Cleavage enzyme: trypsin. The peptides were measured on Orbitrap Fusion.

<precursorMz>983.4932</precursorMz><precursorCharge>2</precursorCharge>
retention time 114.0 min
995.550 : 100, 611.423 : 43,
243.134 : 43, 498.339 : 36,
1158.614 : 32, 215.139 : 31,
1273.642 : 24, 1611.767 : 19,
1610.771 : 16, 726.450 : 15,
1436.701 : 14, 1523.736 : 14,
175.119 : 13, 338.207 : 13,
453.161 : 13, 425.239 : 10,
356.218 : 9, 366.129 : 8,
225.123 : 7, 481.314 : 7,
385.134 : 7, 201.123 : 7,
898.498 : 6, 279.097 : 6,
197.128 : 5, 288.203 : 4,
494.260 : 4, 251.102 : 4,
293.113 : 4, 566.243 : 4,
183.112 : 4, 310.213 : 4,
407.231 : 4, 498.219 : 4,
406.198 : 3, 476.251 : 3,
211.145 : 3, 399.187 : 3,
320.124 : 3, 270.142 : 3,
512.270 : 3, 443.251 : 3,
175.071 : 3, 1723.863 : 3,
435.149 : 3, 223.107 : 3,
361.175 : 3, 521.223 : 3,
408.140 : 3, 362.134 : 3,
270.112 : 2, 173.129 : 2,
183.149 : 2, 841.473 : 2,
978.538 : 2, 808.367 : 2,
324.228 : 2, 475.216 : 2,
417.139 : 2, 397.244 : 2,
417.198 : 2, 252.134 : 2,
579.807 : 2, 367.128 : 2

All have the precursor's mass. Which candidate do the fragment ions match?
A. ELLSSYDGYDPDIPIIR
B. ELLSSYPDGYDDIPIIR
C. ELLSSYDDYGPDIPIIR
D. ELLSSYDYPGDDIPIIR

Choice D, ELLSSYDYPGDDIPIIR.

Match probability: 99%
Labelled peaks:
ion	m/z
LS-CO internal	173.129
SS internal	175.071
y1	175.119
LS-H2O internal	183.112
IP-CO internal	183.149
LS internal	201.123
IP internal	211.145
a2	215.139
SY-CO internal	223.107
b2-H2O	225.123
b2	243.134
SY internal	251.102
YD internal	279.097
y2	288.203
IPI internal	324.228
b3-H2O	338.207
b3	356.218
SYD internal	366.129
PGDD internal	385.134
b4-H2O	425.239
b4	443.251
SSYD internal	453.161
y4-NH3	481.314
PGDDI internal	498.219
y4	498.339
b5-H2O	512.270
y10++	579.807
y5	611.423
y6	726.450
b7	808.367
y7	841.473
y8	898.498
y9	995.550
y10	1158.614
y11	1273.642
y12	1436.701
y13	1523.736
y14	1610.771
y14 13C	1611.767
y15	1723.863